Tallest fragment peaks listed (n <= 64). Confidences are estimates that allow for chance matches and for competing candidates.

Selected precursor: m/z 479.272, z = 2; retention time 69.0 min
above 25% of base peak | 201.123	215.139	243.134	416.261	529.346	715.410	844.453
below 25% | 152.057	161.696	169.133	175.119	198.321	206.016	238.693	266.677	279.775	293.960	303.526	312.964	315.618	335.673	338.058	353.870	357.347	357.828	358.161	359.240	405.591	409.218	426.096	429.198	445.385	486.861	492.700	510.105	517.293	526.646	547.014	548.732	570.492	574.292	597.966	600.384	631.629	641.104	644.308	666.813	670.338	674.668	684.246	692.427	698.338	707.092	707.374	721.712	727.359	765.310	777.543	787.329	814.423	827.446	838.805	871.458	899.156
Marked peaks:
y(1) +R	175.119
y(3) +AL	359.240
y(4) +G	416.261
y(5) +L	529.346
y(6) +A	600.384
y(7) +D	715.410
y(8) +E	844.453
b(2) +LE	243.134
b(3) +D	358.161
b(4) +A	429.198
b(7) +LGA	670.338
a(2)	215.139
ID: LEDALGALR
Probability correct: 0.99
Modifications: none
Chemical formula: C41H72N12O14
Share of listed intensity explained: 50%
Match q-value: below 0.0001
Protein: Uncharacterized protein (CHLRE_16g696000v5, A0A2K3CS95)
Protein's organism: Chlamydomonas reinhardtii

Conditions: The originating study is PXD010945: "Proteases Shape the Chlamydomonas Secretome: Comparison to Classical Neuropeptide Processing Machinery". Origin (species): Chlamydomonas reinhardtii. Conditions of this sample: material: soluble secretome of mating gametes; extract: SDS-PAGE gel slice, tryptic digest. The protease here was trypsin. The measurements were made on Orbitrap Fusion.